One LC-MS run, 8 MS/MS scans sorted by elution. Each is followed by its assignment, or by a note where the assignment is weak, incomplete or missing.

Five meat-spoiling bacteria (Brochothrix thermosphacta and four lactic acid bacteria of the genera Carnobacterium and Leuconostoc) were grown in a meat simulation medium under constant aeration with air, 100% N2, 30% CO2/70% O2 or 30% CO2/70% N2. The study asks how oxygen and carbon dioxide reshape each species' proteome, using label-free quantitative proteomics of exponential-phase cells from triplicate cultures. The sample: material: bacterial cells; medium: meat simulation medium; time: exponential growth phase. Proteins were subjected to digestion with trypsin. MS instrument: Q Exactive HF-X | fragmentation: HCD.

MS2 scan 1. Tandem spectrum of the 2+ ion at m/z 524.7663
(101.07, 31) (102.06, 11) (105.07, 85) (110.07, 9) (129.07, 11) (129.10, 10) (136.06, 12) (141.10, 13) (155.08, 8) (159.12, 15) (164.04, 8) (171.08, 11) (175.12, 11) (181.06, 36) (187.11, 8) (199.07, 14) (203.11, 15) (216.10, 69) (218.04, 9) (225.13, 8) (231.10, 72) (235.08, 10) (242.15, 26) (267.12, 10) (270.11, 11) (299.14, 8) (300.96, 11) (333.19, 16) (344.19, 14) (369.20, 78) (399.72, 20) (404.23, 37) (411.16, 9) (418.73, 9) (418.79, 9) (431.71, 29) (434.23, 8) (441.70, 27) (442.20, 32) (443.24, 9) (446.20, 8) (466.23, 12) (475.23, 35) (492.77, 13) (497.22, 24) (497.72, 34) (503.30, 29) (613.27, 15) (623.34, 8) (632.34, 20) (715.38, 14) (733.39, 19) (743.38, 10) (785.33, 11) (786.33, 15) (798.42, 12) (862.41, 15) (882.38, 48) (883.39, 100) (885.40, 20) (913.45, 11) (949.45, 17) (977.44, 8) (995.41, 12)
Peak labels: 102.06 (imm. E), 159.12 (a2), 175.12 (y1), 187.11 (b2), 333.19 (y3), 399.72 (y8-CH4SO++), 404.23 (y4), 431.71 (y8++), 466.23 (y9-H2O++), 475.23 (y9++), 492.77 (parent-CH4SO++), 503.30 (y5), 632.34 (y6), 715.38 (y7), 798.42 (y8-CH4SO), 862.41 (y8), 949.45 (y9)
Candidates:
#1 VSM[Oxidation]T[Dehydrated]EVAGTR | strong, 90%
Theoretical neutral mass: 1047.5019 Da
Share of listed intensity explained: 23%
Observed mass: 1047.518 Da

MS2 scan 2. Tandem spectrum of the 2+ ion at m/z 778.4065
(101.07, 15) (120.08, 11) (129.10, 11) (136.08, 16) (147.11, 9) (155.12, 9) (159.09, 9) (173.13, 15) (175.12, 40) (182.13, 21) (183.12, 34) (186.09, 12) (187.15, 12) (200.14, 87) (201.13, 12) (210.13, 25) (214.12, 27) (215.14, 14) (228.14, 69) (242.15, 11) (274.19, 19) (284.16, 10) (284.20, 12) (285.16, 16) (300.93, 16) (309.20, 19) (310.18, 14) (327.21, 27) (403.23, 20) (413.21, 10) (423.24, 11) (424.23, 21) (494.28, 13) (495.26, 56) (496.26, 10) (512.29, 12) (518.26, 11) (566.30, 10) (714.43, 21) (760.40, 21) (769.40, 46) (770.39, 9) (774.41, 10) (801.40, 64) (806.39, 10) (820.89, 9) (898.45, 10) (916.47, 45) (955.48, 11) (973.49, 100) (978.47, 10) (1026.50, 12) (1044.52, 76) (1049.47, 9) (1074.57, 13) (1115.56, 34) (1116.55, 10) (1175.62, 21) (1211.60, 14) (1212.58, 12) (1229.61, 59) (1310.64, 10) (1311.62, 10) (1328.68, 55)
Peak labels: 101.07 (a1), 159.09 (imm. W), 175.12 (y1), 186.09 (int(NA)), 200.14 (a2), 210.13 (b2-H2O), 214.12 (int(VN)), 228.14 (b2), 274.19 (y2), 285.16 (int(VNA)), 309.20 (b3-H2O), 310.18 (b3-NH3), 327.21 (b3), 403.23 (y3), 423.24 (b4-H2O), 424.23 (b4-NH3), 494.28 (b5-H2O), 495.26 (b5-NH3), 512.29 (b5), 518.26 (y4), 566.30 (b6-NH3), 769.40 (parent-H2O++), 801.40 (y6-H2O), 916.47 (y7), 955.48 (y8-H2O), 973.49 (y8), 1044.52 (y9), 1115.56 (y10), 1211.60 (y11-H2O), 1212.58 (y11-NH3), 1229.61 (y11), 1328.68 (y12)
Candidates:
#1 QVVNAAGPW[Oxidation]VDEVR | moderate, 70%
#2 another sequence or form | very weak, 30%
Observed mass: 1554.798 Da

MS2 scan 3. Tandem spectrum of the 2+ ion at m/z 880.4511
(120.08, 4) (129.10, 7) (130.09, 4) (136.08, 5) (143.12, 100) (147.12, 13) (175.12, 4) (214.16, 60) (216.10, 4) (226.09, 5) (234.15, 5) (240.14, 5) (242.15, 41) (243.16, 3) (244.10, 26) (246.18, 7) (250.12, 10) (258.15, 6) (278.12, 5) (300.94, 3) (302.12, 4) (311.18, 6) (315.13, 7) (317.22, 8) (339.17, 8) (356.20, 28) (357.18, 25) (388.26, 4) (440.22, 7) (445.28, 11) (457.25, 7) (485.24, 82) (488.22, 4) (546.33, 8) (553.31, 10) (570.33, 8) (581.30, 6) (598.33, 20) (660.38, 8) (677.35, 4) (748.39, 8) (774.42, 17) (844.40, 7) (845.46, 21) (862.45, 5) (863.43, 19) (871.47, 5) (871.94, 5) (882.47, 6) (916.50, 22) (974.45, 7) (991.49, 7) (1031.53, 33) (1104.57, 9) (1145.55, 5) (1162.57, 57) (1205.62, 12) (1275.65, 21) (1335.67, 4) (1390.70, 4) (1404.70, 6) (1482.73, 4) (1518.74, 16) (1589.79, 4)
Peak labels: 129.10 (y1-H2O), 130.09 (y1-NH3), 143.12 (a1), 147.12 (y1), 214.16 (a2), 216.10 (int(NT)), 226.09 (int(NE-H2O)), 242.15 (b2), 244.10 (int(NE)), 246.18 (y2), 315.13 (int(ANE)), 317.22 (y3), 339.17 (b3-NH3), 356.20 (b3), 357.18 (int(NEI)), 388.26 (y4), 445.28 (y5), 457.25 (a4), 485.24 (b4), 488.22 (int(NEIM)), 546.33 (y6), 570.33 (a5), 581.30 (b5-NH3), 598.33 (b5), 660.38 (y7), 774.42 (y8), 844.40 (b7), 845.46 (y9), 871.94 (parent-NH3++), 916.50 (y10), 1031.53 (y11), 1145.55 (y12-NH3), 1162.57 (y12), 1275.65 (y13), 1404.70 (y14), 1518.74 (y15), 1589.79 (y16)
Candidates:
#1 [Carbamidomethyl]-LANEIMDAANNTGAAVK | moderate, 65%
#2 another sequence or form | very weak, 35%
Observed mass: 1758.888 Da

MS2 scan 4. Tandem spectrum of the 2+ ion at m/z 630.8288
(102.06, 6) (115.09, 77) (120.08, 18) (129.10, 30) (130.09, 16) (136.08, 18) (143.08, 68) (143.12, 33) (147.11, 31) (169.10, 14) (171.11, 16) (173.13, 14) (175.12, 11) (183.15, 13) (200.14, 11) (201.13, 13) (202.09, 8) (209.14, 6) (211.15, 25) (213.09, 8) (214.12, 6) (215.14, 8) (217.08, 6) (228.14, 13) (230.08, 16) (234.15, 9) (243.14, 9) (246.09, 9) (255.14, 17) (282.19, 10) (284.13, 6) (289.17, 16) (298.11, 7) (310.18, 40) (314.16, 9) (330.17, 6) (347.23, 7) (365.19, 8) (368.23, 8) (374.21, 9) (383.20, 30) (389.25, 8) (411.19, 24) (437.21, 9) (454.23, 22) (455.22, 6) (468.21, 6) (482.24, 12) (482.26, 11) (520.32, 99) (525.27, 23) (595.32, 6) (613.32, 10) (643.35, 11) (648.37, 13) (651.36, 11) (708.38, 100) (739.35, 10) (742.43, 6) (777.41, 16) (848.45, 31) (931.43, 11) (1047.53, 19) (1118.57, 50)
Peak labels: 102.06 (imm. E), 115.09 (a2), 129.10 (y1-H2O), 130.09 (y1-NH3), 136.08 (imm. Y), 143.08 (b2), 143.12 (int(LG-CO)), 147.11 (y1), 171.11 (int(LG)), 183.15 (int(PL-CO)), 211.15 (int(PL)), 214.12 (b3), 215.14 (int(EL-CO)), 243.14 (int(EL)), 298.11 (int(AD[Dehydrated]E)), 310.18 (y2), 374.21 (int(PLY)), 411.19 (int(AD[Dehydrated]EL)), 520.32 (y4), 651.36 (y5), 708.38 (y6), 1047.53 (y9), 1118.57 (y10)
Candidates:
#1 AAAD[Dehydrated]ELGMPLYK | weak, 60%
#2 AAADE[Dehydrated]LGMPLYK | very weak, 30%
Observed mass: 1259.643 Da

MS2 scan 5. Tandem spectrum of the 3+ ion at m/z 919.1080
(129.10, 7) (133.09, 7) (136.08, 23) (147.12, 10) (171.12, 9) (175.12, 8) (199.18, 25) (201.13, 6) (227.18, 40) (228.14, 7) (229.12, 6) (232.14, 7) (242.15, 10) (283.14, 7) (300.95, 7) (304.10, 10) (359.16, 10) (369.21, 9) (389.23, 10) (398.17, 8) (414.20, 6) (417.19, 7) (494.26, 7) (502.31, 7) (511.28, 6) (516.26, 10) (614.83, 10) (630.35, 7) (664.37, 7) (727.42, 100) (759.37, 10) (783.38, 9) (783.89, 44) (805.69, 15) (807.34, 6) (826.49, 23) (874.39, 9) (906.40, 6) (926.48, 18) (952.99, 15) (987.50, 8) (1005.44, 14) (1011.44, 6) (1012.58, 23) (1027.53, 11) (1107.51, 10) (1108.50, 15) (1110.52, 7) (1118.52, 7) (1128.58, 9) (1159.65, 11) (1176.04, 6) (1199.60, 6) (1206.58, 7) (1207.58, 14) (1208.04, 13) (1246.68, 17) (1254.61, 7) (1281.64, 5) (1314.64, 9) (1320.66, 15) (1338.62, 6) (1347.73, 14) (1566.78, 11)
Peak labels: 136.08 (imm. Y), 175.12 (y1), 199.18 (a2), 227.18 (b2), 232.14 (y2), 369.21 (y3), 494.26 (y5-NH3), 511.28 (y5), 759.37 (y7), 805.69 (y22+++), 874.39 (y8), 1005.44 (y9), 1118.52 (y10), 1176.04 (y22-CH4SO++), 1208.04 (y22++), 1338.62 (y12)
Candidates:
#1 LILPGQDAEANMYGYLMDTM[Oxidation]AAHGR picked at isotope +1 | strong, 90%
Theoretical neutral mass: 2753.2611 Da
Share of listed intensity explained: 26%
Observed mass: 2754.302 Da (M+1 peak)

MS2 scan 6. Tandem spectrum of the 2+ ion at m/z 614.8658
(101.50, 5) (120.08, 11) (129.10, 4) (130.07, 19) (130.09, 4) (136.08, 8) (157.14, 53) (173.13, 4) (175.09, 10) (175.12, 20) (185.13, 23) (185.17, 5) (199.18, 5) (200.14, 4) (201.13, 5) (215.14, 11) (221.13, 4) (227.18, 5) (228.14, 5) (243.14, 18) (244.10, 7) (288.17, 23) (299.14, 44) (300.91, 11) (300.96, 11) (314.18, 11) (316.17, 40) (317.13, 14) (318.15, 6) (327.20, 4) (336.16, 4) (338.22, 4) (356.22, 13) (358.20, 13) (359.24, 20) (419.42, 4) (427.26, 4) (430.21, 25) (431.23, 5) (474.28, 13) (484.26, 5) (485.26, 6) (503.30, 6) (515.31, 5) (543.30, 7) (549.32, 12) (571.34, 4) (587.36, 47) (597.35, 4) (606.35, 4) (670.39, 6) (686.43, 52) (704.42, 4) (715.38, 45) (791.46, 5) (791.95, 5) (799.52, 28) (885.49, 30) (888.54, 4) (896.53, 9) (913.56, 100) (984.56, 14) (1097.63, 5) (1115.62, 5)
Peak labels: 157.14 (int(AL-CO)), 175.12 (y1), 185.13 (int(AL)), 200.14 (int(NL-CO)), 228.14 (int(NL)), 288.17 (a2), 316.17 (b2), 317.13 (int(W[Oxidation]N)), 327.20 (int(NLV)), 359.24 (y3), 430.21 (b3), 474.28 (y4), 515.31 (a4), 543.30 (b4), 549.32 (y9-H2O++), 587.36 (y5), 606.35 (parent-NH3++), 686.43 (y6), 799.52 (y7), 896.53 (y8-NH3), 913.56 (y8), 1097.63 (y9-H2O)
Candidates:
#1 LW[Oxidation]NLVLDALR | moderate, 75%
#2 another sequence or form | very weak, 25%
Observed mass: 1227.717 Da

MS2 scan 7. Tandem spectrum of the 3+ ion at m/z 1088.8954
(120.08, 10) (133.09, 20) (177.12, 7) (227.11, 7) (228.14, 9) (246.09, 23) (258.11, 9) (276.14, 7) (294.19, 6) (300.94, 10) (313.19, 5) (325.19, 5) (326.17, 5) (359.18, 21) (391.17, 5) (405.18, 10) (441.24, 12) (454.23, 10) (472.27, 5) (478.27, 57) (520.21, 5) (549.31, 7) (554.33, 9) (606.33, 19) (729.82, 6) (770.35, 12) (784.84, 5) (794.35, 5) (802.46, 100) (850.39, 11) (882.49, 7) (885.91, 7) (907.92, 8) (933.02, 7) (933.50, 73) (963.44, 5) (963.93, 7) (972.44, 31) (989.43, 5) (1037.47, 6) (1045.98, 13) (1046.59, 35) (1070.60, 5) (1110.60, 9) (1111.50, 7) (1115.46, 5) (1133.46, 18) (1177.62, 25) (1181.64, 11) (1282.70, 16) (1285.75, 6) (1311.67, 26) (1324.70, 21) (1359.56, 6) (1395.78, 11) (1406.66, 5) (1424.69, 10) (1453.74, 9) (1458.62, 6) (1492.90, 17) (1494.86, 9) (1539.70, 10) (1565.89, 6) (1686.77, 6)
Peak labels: none
Candidates: unassigned
Observed mass: 3263.664 Da

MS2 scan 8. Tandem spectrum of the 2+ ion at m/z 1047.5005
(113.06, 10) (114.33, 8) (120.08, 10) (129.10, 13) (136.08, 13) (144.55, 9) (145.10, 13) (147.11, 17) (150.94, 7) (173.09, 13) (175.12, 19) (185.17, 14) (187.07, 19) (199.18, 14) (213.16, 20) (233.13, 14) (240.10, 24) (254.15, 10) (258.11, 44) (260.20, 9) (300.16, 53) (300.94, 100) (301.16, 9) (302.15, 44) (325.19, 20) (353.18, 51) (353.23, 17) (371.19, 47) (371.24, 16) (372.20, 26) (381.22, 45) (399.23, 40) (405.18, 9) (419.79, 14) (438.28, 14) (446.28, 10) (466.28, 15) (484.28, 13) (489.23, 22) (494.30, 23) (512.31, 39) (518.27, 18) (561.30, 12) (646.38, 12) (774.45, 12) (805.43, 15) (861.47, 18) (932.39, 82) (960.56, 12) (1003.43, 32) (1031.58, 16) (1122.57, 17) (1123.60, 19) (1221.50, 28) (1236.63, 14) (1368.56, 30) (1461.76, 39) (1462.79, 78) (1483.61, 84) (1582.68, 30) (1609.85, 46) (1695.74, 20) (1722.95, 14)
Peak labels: 120.08 (imm. F), 175.12 (y1), 187.07 (b2), 300.16 (b3), 381.22 (b4-H2O), 399.23 (b4), 489.23 (y4), 494.30 (b5-H2O), 512.31 (b5), 932.39 (y7), 1003.43 (y8), 1221.50 (y9), 1368.56 (y10), 1483.61 (y11), 1582.68 (y12)
Candidates:
#1 EGLVLVDFW[Dioxidation]APWC[Carbamidomethyl]GPC[Carbamidomethyl]R | strong, 90%
Theoretical neutral mass: 2092.9499 Da
Share of listed intensity explained: 35%
Observed mass: 2092.986 Da